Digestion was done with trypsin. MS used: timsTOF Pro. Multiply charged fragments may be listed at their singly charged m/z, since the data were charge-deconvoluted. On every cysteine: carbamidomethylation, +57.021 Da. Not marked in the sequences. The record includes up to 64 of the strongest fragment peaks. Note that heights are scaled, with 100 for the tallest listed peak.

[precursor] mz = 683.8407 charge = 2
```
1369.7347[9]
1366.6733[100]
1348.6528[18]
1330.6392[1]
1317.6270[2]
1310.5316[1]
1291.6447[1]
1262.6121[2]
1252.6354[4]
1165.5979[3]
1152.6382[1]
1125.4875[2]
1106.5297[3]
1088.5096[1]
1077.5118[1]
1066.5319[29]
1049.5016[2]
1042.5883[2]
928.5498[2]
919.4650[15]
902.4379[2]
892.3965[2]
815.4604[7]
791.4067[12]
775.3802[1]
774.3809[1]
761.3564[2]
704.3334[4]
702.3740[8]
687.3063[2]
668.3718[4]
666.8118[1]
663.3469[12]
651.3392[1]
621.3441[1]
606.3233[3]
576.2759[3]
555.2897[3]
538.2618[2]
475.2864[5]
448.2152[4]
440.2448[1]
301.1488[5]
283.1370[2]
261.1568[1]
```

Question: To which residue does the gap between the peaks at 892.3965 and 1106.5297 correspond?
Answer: The match is lysine (K) with hydroxyisobutyrylation: gap 214.1332, residue mass 214.1317.

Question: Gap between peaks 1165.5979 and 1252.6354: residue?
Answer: Observed 87.0375, residue mass 87.0320, matched to serine (S).

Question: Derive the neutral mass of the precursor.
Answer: 1365.667 Da, which is the difference m/z − 1.00728 multiplied by 2.

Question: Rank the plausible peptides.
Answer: NSVFQQGMK(+86.04)NK (90%)

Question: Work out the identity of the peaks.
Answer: 261.1568 y2; 283.1370 b3-H2O; 301.1488 b3; 448.2152 b4; 475.2864 y3; 576.2759 b5; 606.3233 y4; 663.3469 y5; 687.3063 b6-NH3; 704.3334 b6; 761.3564 b7; 774.3809 y6-NH3; 791.4067 y6; 892.3965 b8; 902.4379 y7-NH3; 919.4650 y7; 1049.5016 y8-NH3; 1066.5319 y8; 1088.5096 b9-H2O; 1106.5297 b9; 1165.5979 y9; 1252.6354 y10; 1366.6733 p

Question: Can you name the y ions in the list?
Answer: y2, y3, y4, y5, y6, y7, y8, y9 and y10.

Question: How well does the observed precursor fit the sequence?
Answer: m/z calculated: 683.8428. Resulting error: -3.1 ppm.